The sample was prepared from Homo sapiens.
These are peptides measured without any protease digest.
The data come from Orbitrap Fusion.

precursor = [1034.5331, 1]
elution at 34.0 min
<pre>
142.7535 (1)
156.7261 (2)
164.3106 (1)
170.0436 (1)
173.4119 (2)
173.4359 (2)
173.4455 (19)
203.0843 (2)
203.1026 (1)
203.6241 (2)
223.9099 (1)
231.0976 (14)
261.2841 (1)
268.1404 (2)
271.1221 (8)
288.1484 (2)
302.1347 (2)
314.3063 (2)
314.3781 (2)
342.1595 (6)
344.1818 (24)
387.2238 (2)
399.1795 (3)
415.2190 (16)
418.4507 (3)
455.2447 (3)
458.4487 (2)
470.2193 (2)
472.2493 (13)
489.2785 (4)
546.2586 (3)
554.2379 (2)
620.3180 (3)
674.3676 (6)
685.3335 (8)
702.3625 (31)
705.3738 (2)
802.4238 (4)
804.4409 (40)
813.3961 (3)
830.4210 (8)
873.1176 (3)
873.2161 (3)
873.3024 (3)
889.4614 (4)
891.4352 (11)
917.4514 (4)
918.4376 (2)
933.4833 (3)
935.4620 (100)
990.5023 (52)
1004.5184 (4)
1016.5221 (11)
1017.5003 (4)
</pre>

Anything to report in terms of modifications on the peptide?
No.

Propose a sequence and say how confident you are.
TELAMRQSV - firm

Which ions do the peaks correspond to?
804.44 is y(7); 702.36 is b(6); 344.18 is b(3); 415.22 is b(4); 231.10 is b(2); 472.25 is y(4)-NH3; 1016.52 is parent-H2O; 830.42 is b(7); 685.33 is b(6)-NH3; 674.37 is a(6); 1017.50 is parent-NH3; 917.45 is b(8); 489.28 is y(4); 802.42 is a(7); 889.46 is a(8); 546.26 is b(5); 620.32 is y(5); 813.40 is b(7)-NH3; 933.48 is y(8); 387.22 is a(4); 203.08 is internal AM; 288.15 is internal MR; 203.10 is a(2)